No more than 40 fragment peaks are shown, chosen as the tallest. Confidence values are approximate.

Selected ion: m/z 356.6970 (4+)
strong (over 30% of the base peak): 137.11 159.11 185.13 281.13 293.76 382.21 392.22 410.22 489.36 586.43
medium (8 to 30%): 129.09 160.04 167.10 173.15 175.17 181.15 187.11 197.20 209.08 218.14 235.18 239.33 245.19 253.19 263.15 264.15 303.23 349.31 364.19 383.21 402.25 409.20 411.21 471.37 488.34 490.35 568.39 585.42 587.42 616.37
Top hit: R(+10.01)NEIDAEPPAK(+8.01)R(+10.01)
Conf.: firm
Other contenders: none
Mods: a heavy SILAC label on R1, a heavy SILAC label on K11 and a heavy SILAC label on R12 | Formula: C40[13C]18H98N10[15N]10O20 | Precursor mass error: +1.1 ppm | Explained intensity: 67% | Protein match: Ribosome biogenesis protein BRX1 homolog (BRIX1, Q8TDN6) | Protein positions: 21-32 | Precursor neutral mass: 1422.759 Da | Order not shown by the fragments: R1-N2, I4-E7, A10-K11
Marked peaks:
* 167.10 = y1-H2O
* 185.13 = y1
* 245.19 = y4 2+
* 253.19 = a2
* 263.15 = b2-H2O or y7 3+
* 264.15 = b2-NH3
* 281.13 = b2
* 293.76 = y5 2+
* 303.23 = y2-H2O
* 382.21 = a3
* 392.22 = y3
* 410.22 = b3
* 411.21 = b3 M+1
* 471.37 = y4-H2O
* 489.36 = y4
* 490.35 = y4 M+1
* 568.39 = y5-H2O
* 586.43 = y5
* 587.42 = y5 M+1

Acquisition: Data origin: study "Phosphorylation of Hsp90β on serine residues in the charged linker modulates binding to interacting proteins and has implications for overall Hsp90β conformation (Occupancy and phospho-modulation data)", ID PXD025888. Biological source: Homo sapiens. The instrument used was Orbitrap Fusion. MS2 resolution: low (0.5 m/z tolerance).